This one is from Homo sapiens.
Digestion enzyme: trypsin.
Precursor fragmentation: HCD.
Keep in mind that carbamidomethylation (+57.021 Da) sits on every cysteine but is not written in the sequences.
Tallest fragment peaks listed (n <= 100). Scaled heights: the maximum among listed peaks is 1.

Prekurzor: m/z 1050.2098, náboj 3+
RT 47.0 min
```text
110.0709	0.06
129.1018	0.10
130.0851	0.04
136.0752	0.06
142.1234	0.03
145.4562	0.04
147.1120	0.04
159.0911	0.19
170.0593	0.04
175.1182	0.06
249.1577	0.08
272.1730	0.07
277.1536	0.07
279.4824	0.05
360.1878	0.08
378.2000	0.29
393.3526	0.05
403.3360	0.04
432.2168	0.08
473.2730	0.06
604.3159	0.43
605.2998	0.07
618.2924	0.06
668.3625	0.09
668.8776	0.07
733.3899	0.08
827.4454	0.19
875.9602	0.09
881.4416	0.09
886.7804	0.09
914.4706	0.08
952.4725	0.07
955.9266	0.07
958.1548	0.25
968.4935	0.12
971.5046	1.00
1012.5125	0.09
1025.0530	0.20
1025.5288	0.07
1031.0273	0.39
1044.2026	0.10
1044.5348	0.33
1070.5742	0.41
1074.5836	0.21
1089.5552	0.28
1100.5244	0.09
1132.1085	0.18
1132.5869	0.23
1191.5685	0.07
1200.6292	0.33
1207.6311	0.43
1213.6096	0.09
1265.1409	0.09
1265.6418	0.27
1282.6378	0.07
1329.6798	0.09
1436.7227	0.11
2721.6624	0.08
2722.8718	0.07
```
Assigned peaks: 175.1182 is y(1), 827.4454 is y(7), 914.4706 is y(8), 971.5046 is y(9), 1070.5742 is y(10), 1207.6311 is y(11), 604.3159 is y(11)++, 668.3625 is y(12)++, 1025.0530 is y(18)++, 1074.5836 is y(19)++, 1132.1085 is y(20)++, 1200.6292 is y(21)++, 1265.1409 is y(22)++, 1329.6798 is y(23)++, 1436.7227 is y(25)++, 958.1548 is y(25)+++, 1012.5125 is y(26)+++, 277.1536 is b(2), 378.2000 is b(3), 1100.5244 is b(9), 1213.6096 is b(10), 1089.5552 is b(18)++, 360.1878 is b(3)-H2O, 473.2730 is b(4)-H2O, 1282.6378 is b(11)-H2O, 1031.0273 is b(17)-H2O++, 249.1577 is a(2), 1044.2026 is parent-H2O+++, 1044.5348 is parent-NH3+++, 110.0709 is immonium H, 136.0752 is immonium Y, 159.0911 is immonium W
Suggested sequence: IYTLEEHDVLSVWVEKHVGSPAHLAYR (confidence 0.99)
Calculated monoisotopic mass: 3147.6142 Da; Precursor mass error: -2.1 ppm; Protein: Acetyl-coenzyme A thioesterase (ACOT12, Q8WYK0); Location: 379-405; Organism: Homo sapiens